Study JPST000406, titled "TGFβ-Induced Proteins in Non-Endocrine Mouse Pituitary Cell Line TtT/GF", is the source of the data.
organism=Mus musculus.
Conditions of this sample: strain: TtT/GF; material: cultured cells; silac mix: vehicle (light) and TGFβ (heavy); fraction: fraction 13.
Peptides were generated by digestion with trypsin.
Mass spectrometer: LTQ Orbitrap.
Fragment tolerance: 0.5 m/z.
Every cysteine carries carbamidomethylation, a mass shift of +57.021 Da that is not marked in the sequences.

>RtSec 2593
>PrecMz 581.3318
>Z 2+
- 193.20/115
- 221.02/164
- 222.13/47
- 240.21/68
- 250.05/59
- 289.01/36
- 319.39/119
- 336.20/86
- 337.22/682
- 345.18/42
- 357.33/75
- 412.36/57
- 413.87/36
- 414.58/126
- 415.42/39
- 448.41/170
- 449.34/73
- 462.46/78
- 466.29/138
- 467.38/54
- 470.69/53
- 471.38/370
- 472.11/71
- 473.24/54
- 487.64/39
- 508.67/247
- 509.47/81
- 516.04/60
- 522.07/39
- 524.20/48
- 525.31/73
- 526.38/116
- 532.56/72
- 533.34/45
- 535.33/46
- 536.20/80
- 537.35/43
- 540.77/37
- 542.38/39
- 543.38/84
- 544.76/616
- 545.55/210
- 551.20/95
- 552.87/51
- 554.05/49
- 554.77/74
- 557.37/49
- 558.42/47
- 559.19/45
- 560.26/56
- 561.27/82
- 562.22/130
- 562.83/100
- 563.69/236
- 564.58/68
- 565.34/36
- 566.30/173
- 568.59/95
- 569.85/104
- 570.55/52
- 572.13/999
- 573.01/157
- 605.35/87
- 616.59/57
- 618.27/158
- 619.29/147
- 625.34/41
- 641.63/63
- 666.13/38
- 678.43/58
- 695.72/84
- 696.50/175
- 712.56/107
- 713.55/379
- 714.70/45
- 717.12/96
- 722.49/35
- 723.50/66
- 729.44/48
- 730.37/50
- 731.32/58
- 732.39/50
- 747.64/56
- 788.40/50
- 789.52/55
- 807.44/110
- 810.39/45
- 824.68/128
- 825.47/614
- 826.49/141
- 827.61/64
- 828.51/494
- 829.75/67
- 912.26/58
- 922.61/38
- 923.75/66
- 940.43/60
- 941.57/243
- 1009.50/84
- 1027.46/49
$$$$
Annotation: y2 +SK[+6.0201] (240.21); y3 +P (337.22); y4 +E (466.29); y6 +K[+6.0201]L (713.55); y7 +D (828.51); y8 +L (941.57); y8++ (471.38); b2 +GY (221.02); b7 (825.47); b8 +P (922.61); b9 +S (1009.50); b5-NH3 (566.30); b6-H2O (678.43); b7-H2O (807.44); a2 (193.20); b6 or y6-NH3 (696.50); precursor-H2O++ (572.13); y4 isotope (467.38); y6 isotope (714.70); b7 isotope (826.49)
First choice: GYLDK[+6.0201]LEPSK[+6.0201] (confident)
Mods: a heavy SILAC label on K5 and a heavy SILAC label on K10
Chemical formula: C40[13C]12H84N12O17
Monoisotopic mass: 1160.6480 Da
Bonds covered: 7 of 9
From protein: ATP synthase F(1) complex subunit alpha, mitochondrial (Atp5f1a, Q03265)
Residues: 494-503
Protein's organism: Mus musculus
Order not fixed by the main ion series: G1-Y2, K5-L6